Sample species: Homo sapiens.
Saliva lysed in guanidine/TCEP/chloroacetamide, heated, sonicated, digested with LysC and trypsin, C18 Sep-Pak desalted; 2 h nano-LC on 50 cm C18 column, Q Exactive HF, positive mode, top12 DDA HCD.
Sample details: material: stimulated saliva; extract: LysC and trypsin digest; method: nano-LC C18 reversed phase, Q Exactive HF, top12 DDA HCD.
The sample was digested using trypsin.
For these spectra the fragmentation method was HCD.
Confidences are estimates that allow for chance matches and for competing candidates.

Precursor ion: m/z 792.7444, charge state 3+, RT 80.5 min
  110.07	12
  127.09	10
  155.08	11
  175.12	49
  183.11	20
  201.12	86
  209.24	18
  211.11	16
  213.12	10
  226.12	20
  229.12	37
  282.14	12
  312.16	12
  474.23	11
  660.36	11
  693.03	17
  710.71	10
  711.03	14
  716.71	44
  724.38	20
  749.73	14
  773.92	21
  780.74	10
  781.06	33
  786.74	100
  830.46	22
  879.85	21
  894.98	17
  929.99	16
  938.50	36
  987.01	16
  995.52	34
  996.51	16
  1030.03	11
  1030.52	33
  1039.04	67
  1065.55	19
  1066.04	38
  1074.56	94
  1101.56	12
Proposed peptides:
- EVASNSELVQSSRSEVTELRR [very strong, 99%]
Mods: none | Residues whose order the peaks leave open: S11-R20
Identified fragments:
  110.07	12 ?
  127.09	10 ?
  155.08	11 ?
  175.12	49 y1
  183.11	20 ?
  201.12	86 a2
  209.24	18 ?
  211.11	16 b2-18
  213.12	10 ?
  226.12	20 ?
  229.12	37 b2
  282.14	12 b3-18
  312.16	12 ?
  474.23	11 ?
  660.36	11 y11(2+)
  693.03	17 y18(3+)
  710.71	10 ?
  711.03	14 ?
  716.71	44 y19(3+)
  724.38	20 y12(2+)
  749.73	14 y20(3+)
  773.92	21 y13(2+)
  780.74	10 ?
  781.06	33 ?
  786.74	100 precursor-18(3+)
  830.46	22 y14(2+)
  879.85	21 ?
  894.98	17 y15(2+)
  929.99	16 y16-17(2+)
  938.50	36 y16(2+)
  987.01	16 y17-17(2+)
  995.52	34 y17(2+)
  996.51	16 ?
  1030.03	11 y18-18(2+)
  1030.52	33 y18-17(2+)
  1039.04	67 y18(2+)
  1065.55	19 y19-18(2+)
  1066.04	38 y19-17(2+)
  1074.56	94 y19(2+)
  1101.56	12 b20(2+)